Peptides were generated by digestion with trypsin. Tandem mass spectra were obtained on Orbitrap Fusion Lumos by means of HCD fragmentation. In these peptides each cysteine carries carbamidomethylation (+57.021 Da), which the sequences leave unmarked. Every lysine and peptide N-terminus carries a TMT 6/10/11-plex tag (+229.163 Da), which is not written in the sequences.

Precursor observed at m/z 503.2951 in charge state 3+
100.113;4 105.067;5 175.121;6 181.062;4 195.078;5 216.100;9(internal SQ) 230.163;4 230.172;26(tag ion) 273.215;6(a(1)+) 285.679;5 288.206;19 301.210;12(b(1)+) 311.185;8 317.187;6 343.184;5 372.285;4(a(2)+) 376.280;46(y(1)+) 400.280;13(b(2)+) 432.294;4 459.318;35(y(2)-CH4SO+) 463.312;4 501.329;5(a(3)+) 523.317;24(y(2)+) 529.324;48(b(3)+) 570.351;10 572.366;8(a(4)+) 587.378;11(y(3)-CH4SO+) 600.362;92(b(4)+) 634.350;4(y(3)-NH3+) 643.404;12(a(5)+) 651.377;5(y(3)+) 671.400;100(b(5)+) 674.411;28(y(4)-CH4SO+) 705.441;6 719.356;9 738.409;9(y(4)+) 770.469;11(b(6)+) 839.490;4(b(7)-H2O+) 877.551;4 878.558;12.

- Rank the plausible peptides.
  AVEAAVSQM(+15.99)K
Confidence: almost certain, 99%

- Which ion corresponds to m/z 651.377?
  For m/z 651.377, the assignment is y(3)+: the last 3 residues (QMK), charge 1+.

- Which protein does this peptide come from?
  Methyl-accepting chemotaxis sensory transducer (Dhaf_1373, B8G2B1), residues 355 to 364.

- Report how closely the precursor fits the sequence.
  The m/z should be 503.2900 in theory, so the error is +10.1 ppm.

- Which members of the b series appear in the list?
  b1, b2, b3, b4, b5 and b6.